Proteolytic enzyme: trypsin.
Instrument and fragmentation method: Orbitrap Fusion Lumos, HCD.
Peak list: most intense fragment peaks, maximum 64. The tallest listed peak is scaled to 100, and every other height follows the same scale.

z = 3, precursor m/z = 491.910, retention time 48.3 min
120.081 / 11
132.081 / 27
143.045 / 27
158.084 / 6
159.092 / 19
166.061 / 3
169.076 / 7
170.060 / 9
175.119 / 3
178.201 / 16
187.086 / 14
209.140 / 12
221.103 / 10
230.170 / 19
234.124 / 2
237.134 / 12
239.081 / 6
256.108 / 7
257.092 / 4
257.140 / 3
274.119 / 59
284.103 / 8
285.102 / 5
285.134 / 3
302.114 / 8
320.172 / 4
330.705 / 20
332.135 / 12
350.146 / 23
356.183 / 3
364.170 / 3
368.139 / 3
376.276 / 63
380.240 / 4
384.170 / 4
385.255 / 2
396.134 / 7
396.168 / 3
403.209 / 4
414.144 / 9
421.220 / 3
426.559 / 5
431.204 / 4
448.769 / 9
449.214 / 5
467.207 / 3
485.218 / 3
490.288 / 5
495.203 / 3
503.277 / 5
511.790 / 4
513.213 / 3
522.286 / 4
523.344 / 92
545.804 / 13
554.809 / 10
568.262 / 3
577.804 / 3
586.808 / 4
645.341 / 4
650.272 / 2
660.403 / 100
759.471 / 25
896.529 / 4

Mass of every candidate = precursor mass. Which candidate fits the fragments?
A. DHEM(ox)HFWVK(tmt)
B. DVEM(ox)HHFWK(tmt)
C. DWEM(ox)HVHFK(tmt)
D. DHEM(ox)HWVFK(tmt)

C; DWEM(ox)HVHFK(tmt). Count the b and y ions that match: 1 for A, 1 for B, 11 for C and 2 for D.

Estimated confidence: almost certain
Fragment annotation: 120.081: imm F; 159.092: imm W; 209.140: int. HV-28; 230.170: intact tag; 237.134: int. HV; 257.140: int. HF-28; 274.119: a2; 284.103: b2-18; 285.102: int. M(ox)H; 285.134: int. HF; 302.114: b2; 330.705: y3^2; 376.276: y1; 380.240: y4^2; 384.170: int. M(ox)HV; 396.134: int. EM(ox)H-18; 414.144: int. EM(ox)H; 448.769: y5^2; 490.288: y6-64^2; 513.213: int. EM(ox)HV; 522.286: y6^2; 523.344: y2; 554.809: y7-64^2; 577.804: y7-18^2; 586.808: y7^2; 660.403: y3; 759.471: y4; 896.529: y5